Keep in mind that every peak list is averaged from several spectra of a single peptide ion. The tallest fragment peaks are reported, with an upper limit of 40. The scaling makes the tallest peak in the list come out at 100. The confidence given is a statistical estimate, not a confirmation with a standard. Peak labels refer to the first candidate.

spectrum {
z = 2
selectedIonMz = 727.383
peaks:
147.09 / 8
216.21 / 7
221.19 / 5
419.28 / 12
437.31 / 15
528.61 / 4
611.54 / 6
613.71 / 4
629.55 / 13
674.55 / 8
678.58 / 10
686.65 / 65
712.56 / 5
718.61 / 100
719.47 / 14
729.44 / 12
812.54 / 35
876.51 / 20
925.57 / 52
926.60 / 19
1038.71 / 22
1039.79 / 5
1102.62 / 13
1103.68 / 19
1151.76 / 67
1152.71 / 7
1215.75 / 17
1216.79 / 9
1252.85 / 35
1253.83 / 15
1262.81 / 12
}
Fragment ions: b2-18 (221.19); a4 (437.31); y6-17 (712.56); precursor-18^2 (718.61); y6 (729.44); y7 (876.51); y9 (1102.62); y10 (1215.75); y10 isotope (1216.79); b11-17 (1262.81)
Sequence: HTIILM(ox)QPSQNR (confidence 90%)
Modifications: oxidation on M6 | Elemental formula: C61H104N20O19S | Explained intensity: 33% | Stretches of unproven order: H1-T2, Q7-R12

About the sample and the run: Species sampled: Zea mays. Which fragmentation method? HCD. Fragments were measured at unit resolution, so match them within 0.5 m/z.